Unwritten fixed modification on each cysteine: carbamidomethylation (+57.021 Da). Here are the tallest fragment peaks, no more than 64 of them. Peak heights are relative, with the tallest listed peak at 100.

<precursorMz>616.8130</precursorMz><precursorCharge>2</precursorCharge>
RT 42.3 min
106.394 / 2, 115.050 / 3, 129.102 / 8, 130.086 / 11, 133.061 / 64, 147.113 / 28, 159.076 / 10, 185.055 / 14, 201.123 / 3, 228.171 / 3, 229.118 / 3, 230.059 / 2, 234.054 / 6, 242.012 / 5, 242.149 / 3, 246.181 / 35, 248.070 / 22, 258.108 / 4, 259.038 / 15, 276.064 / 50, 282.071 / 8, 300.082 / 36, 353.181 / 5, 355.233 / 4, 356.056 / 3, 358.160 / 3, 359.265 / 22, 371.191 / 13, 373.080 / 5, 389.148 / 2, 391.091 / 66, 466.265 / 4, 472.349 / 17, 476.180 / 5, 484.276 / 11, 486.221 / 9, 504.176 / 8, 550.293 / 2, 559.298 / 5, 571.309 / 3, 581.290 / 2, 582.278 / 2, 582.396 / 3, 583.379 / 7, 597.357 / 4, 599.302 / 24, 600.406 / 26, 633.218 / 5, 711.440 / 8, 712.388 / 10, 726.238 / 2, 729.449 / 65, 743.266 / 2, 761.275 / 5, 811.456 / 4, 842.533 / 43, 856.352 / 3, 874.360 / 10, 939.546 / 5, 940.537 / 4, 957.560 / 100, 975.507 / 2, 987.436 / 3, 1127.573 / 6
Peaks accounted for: 147.113 -> y1 +K, 246.181 -> y2 +V, 359.265 -> y3 +I, 472.349 -> y4 +L, 600.406 -> y5 +Q, 729.449 -> y6 +E, 842.533 -> y7 +L, 957.560 -> y8 +D, 559.298 -> y9 2+ +C, 276.064 -> b2 +DC, 391.091 -> b3 +D, 504.176 -> b4 +L, 633.218 -> b5 +E, 761.275 -> b6 +Q, 874.360 -> b7 +L, 987.436 -> b8 +I, 129.102 -> y1-H2O, 130.086 -> y1-NH3, 228.171 -> y2-H2O, 583.379 -> y5-NH3, 711.440 -> y6-H2O, 939.546 -> y8-H2O, 940.537 -> y8-NH3, 550.293 -> y9-H2O 2+, 373.080 -> b3-H2O, 743.266 -> b6-H2O, 856.352 -> b7-H2O, 248.070 -> a2, 476.180 -> a4, 201.123 -> internal DL-CO, 229.118 -> internal DL, 242.149 -> internal QL, 258.108 -> internal EQ, 353.181 -> internal LEQ-H2O, 355.233 -> internal QLI, 358.160 -> internal DLE, 371.191 -> internal LEQ, 389.148 -> internal CDL, 484.276 -> internal LEQL, 486.221 -> internal DLEQ
Match: DCDLEQLIVK (confidence 99%)
Elemental formula: C52H89N13O19S; Calculated monoisotopic mass: 1231.6118 Da; Bond coverage: 9 of 9; Cleavage: one end was not made by the enzyme; Residues the ladder does not order: none

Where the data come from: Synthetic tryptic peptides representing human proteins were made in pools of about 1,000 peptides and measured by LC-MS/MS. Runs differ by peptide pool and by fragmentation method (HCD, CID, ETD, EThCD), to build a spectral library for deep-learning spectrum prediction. The sample: run type: standard; material: synthetic tryptic peptide pool. The instrument in this experiment was Orbitrap Fusion ETD; ions were fragmented by HCD. The peptides are synthetic standards.